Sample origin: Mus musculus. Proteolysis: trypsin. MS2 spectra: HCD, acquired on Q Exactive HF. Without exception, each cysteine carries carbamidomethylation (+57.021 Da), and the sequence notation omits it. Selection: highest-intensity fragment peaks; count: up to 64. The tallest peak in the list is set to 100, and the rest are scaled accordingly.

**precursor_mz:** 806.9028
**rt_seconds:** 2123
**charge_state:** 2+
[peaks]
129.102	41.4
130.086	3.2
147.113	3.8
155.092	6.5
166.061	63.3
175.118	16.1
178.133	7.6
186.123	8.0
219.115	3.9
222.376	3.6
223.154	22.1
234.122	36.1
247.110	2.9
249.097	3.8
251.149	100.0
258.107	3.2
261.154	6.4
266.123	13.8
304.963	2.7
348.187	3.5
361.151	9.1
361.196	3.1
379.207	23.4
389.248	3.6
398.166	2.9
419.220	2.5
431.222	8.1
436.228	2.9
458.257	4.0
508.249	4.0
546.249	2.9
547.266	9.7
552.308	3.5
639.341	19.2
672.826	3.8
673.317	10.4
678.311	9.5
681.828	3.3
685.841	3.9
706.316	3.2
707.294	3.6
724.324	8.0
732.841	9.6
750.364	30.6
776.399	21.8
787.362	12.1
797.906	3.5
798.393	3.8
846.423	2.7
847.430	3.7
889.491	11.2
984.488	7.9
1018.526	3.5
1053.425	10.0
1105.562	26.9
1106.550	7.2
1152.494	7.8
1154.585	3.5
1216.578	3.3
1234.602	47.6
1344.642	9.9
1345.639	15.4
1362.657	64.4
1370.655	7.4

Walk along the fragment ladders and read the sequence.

The precursor sits at m/z 806.9028 with charge 2+, so the neutral mass is 1611.791 Da.

y series, read from the C-terminus, starting from water plus a proton (19.018):
y1 175.118: +156.100 = R
y3 389.248: +214.130 = a gap, perhaps L/I + T
y4 552.308: +163.060 = Y
y5 639.341: +87.033 = S
y6 776.399: +137.058 = H
y7 889.491: +113.092 = L/I
y8 1018.526: +129.035 = E
y9 1105.562: +87.036 = S
y10 1234.602: +129.040 = E
y11 1362.657: +128.055 = Q
The last y ion falls 250.14 short of MH+, which corresponds to a gap, perhaps H + L/I

b ladder as read from the N-terminus, with a proton (1.007) as the base:
b2 251.149: +250.142 = a gap, perhaps H + L/I
b3 379.207: +128.058 = Q
b4 508.249: +129.042 = E
b6 724.324: +216.075 = a gap, perhaps D + T, or E + S

That gives [250.142]QESELHSY[214.130]R; these steps do not settle the rest. Leu and Ile weigh the same, so both are written L.

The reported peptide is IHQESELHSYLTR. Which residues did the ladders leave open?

IH weighs 250.143, for the gap of 250.142.
LT weighs 214.132, for the gap of 214.130.
Whole peptide: calculated 1611.801 Da, measured 1611.791.

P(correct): 99%
Annotation: 251.149 [b2], 1362.657 [y11], 1234.602 [y10], 750.364 [y12 2+], 1105.562 [y9], 379.207 [b3], 223.154 [a2], 776.399 [y6], 639.341 [y5], 175.118 [y1], 1345.639 [y11-NH3], 266.123 [internal HQ], 889.491 [y7], 673.317 [y11-NH3 2+], 1344.642 [y11-H2O], 724.324 [b6], 508.249 [b4], 672.826 [y11-H2O 2+], 798.393 [precursor-NH3 2+], 389.248 [y3], 707.294 [b6-NH3], 797.906 [precursor-H2O 2+], 1018.526 [y8], 552.308 [y4], 681.828 [y11 2+], 1216.578 [y10-H2O], 706.316 [b6-H2O], 258.107 [internal QE], 361.196 [b3-H2O]
Likely co-fragmented peptide: KITDGLHGLQEASNK, charge 2, m/z 805.92; its peaks: 147.113 [y1], 261.154 [y2], 348.187 [y3], 419.220 [y4], 458.257 [b4], 846.423 [y8]